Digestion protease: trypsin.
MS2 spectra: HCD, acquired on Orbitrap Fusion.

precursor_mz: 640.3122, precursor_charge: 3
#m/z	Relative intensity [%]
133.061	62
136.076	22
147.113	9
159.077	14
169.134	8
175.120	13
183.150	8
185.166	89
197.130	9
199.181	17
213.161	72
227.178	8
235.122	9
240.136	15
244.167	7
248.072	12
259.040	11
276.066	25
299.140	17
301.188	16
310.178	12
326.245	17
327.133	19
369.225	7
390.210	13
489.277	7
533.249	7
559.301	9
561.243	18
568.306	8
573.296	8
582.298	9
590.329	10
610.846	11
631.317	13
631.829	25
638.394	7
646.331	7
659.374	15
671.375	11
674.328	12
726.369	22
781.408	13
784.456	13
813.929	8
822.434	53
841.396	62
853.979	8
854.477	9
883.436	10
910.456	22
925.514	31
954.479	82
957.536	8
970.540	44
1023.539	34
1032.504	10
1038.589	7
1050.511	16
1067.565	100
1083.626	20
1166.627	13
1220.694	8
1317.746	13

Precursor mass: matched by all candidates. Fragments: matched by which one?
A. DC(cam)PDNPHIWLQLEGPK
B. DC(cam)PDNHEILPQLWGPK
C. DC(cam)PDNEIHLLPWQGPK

A = DC(cam)PDNPHIWLQLEGPK. Matched b and y ions per candidate: 13 for A, 7 for B and 7 for C.

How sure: secure, 99%
Labelled peaks: y1 147.11, y2 244.17, a2 248.07, b2 276.07, y3 301.19, int(PDN) 327.13, int(PDNPH) 561.24, y10 2+ 610.85, y11 2+ 659.37, y6 671.38, int(PDNPHI) 674.33, y7 784.46, y14-NH3 2+ 813.93, y14 2+ 822.43, y8 970.54, y9 1083.63, y10 1220.69, y11 1317.75
Probably mixed in: IVLLDSSLEYK (2+), giving b2 213.16, y2 310.18, b3 326.25, y6 726.37, y7 841.40, y8 954.48, y9 1067.57